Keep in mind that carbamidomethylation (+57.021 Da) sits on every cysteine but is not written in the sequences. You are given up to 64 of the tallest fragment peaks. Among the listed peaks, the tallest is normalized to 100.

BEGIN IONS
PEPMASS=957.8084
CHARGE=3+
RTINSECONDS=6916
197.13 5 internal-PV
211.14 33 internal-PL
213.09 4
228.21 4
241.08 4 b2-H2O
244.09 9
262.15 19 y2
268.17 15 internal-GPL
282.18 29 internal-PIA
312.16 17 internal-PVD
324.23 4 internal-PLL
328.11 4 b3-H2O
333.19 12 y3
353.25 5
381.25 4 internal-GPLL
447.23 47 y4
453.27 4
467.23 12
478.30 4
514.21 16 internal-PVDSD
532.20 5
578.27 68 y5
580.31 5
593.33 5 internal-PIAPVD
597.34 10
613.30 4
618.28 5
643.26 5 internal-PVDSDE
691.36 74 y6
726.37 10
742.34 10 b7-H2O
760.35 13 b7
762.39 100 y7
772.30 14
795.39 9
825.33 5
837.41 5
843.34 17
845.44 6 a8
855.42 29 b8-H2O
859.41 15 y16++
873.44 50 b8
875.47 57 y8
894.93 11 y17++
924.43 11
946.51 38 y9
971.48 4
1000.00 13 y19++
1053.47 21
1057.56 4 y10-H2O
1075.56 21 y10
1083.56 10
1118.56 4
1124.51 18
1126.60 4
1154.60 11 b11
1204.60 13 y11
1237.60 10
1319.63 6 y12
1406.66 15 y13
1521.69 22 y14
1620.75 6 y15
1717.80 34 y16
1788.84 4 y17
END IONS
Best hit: EESFGPLLPIAPVDSDEEALALMNASR, 99%
PTMs: none; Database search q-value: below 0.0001; Protein: Aldehyde dehydrogenase family protein (MXAN_2326, Q1D9X7); Residues: 364-390; Residues whose order the peaks leave open: E1-L7, P9-I10, S26-R27

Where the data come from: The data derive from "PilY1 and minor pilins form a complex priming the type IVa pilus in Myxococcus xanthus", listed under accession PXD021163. The sample comes from Myxococcus xanthus DK 1622. Sample details: strain: DK1622 derivative. Digest: trypsin. Run on Q Exactive.